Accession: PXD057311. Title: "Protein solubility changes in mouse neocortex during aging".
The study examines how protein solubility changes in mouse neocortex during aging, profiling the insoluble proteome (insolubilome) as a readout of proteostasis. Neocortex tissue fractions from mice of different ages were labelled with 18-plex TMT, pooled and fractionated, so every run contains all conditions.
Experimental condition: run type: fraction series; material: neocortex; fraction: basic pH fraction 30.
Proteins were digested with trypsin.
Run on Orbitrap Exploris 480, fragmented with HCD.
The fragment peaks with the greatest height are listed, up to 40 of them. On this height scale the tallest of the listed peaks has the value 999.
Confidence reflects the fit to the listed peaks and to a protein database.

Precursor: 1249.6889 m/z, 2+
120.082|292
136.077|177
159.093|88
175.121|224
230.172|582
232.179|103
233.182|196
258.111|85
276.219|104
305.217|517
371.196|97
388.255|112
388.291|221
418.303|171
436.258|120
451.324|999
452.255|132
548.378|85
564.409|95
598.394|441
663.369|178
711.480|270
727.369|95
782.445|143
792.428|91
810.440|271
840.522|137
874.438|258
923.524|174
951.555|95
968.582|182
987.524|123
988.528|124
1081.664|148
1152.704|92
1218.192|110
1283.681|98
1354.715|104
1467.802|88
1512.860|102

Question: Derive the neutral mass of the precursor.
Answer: 2497.363 Da, which is the difference m/z − 1.00728 multiplied by 2.

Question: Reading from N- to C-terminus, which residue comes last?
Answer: Lysine (K)

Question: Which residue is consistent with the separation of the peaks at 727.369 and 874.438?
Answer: Difference 147.069, in line with phenylalanine (F) (residue mass 147.068).

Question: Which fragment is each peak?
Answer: 451.324 (y1 +K[TMTpro]) | 598.394 (y2 +F) | 711.480 (y3 +L) | 840.522 (y4 +E) | 968.582 (y5 +Q) | 1081.664 (y6 +I) | 1152.704 (y7 +A) | 452.255 (b1 +[TMTpro]-M[Oxidation]) | 727.369 (b4 +SST) | 874.438 (b5 +F) | 987.524 (b6 +I) | 951.555 (y5-NH3) | 663.369 (b4-CH4SO) | 810.440 (b5-CH4SO) | 923.524 (b6-CH4SO) | 258.111 (internal QE) | 371.196 (internal IQE) | 120.082 (immonium F) | 305.217 (intact tag) | 988.528 (b6 13C)

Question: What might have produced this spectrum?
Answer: [TMTpro]-M[Oxidation]SSTFIGNSTAIQELFK[TMTpro] (prob. 0.99)

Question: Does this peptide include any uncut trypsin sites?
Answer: There are none.

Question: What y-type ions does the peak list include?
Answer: y1, y2, y3, y4, y5, y6 and y7.